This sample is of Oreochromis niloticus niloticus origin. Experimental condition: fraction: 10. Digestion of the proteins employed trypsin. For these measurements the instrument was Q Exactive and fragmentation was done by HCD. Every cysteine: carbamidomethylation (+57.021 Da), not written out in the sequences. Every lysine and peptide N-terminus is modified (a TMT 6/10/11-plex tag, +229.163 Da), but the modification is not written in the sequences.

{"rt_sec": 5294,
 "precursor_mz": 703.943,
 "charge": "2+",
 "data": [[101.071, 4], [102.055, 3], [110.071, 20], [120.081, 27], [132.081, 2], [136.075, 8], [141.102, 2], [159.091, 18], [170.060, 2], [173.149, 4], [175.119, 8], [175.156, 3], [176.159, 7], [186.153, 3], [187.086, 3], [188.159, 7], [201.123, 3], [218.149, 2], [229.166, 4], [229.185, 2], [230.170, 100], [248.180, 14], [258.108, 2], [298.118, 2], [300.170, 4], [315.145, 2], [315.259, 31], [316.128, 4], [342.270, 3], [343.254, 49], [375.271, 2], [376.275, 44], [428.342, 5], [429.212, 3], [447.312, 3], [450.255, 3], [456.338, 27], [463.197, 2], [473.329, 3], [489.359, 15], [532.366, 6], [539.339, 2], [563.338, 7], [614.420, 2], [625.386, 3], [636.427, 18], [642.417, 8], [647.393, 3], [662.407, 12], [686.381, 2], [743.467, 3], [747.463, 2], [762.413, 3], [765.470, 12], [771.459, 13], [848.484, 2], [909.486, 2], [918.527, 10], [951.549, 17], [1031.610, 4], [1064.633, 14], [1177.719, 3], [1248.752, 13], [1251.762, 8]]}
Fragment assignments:
376.28	y1
489.36	y2
636.43	y3
765.47	y4
951.55	y5
1064.63	y6
343.25	b1
456.34	b2
642.42	b3
771.46	b4
918.53	b5
1031.61	b6
747.46	y4-H2O
315.26	a1
428.34	a2
614.42	a3
743.47	a4
298.12	int WE-H2O
300.17	int IW
316.13	int WE
429.21	int IWE
463.20	int WEF
102.06	imm(E)
120.08	imm(F)
159.09	imm(W)
230.17	tag ion
What it could be:
  IIWEFIK 99%
Mods: only the fixed ones
Calculated mass: 1405.8739 Da
Explained intensity: 70%
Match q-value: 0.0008
Observed mass: 1405.871 Da